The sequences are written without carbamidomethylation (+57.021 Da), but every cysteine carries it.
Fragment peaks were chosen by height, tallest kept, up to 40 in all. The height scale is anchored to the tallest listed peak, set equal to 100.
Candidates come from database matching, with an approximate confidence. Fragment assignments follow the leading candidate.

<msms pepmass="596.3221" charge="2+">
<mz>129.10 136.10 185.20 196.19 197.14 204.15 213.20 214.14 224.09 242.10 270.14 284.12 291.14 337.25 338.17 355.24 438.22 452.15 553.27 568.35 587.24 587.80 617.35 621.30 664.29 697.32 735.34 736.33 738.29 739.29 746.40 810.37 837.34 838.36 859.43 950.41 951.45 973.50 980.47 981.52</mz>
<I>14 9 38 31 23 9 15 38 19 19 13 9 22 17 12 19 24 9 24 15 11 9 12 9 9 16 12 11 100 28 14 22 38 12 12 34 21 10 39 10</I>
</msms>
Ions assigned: 738.29: y7; 837.34: y8; 214.14: a2; 950.41: y9; 739.29: y7 isotope; 438.22: y4; 553.27: y5; 291.14: y3; 951.45: y9 isotope; 355.24: b3; 242.10: b2; 224.09: b2-H2O; 337.25: b3-H2O; 129.10: y1-H2O; 838.36: y8 isotope; 587.24: prec-H2O 2+; 204.15: y2; 664.29: y6-NH3; 621.30: b6-H2O
Peptide: QILVGQDFSGK
How sure: 0.99
Other contenders: -
Calculated monoisotopic mass: 1190.6295 Da; Matched intensity: 58%; Cleavages seen: 7 of 10; Protein match: Pentapeptide repeat (Tery_0734, Q118A9); Position in protein: 17-27; Neutral mass: 1190.630 Da

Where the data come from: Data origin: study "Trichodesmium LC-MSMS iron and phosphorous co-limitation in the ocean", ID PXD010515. The sample was sourced from Trichodesmium erythraeum IMS101. Recorded for this sample: strain: IMS101. Protease used: trypsin. Spectra from Orbitrap Fusion. Fragment tolerance: 0.5 m/z.